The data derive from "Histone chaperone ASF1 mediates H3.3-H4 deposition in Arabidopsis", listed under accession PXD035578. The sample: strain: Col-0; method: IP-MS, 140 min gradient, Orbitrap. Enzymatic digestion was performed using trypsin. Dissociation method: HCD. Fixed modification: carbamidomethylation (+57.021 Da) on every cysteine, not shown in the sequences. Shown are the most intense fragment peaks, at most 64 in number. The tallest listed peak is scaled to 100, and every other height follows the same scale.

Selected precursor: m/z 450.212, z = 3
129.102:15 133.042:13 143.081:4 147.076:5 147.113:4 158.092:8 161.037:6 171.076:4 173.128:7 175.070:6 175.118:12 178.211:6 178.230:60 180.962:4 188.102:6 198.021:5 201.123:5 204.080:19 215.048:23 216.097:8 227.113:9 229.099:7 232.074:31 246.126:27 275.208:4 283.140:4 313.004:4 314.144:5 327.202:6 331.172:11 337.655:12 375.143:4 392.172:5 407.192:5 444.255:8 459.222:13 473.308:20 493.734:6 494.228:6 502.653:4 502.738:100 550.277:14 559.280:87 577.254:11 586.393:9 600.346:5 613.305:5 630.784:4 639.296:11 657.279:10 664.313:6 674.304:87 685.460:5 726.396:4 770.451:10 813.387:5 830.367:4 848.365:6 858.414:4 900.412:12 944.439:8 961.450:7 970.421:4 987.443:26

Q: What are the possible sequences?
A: ACISSRPGQCGR, 99%

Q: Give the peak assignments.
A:
133.04: C(cam) immonium
147.08: internal SS-CO
158.09: y1-NH3
173.13: internal IS-CO
175.07: internal SS
175.12: y1
201.12: internal IS
204.08: a2
232.07: b2
283.14: internal PGQ
331.17: internal SSR
337.66: y6²⁺
375.14: y3-NH3
392.17: y3
407.19: y7-NH3²⁺
444.26: internal ISSR
459.22: y8²⁺
493.73: y9-H2O²⁺
494.23: y9-NH3²⁺
502.74: y9²⁺
550.28: y10-H2O²⁺
559.28: y10²⁺
577.25: y5
630.78: y11-NH3²⁺
639.30: y11²⁺
657.28: y6-NH3
674.30: y6
900.41: y8-NH3
987.44: y9-NH3

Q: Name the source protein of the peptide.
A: Small ribosomal subunit protein eS8z (RPS8A, Q93VG5), residues 184 to 195 (other genes whose proteins hold it: 1).

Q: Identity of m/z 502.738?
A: m/z 502.738: y9²⁺, the last 9 residues (SSRPGQCGR), charge 2+.

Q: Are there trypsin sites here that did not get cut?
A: Missed cleavages: none.

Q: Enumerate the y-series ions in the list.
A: y1, y3, y5, y6, y8, y9, y10 and y11.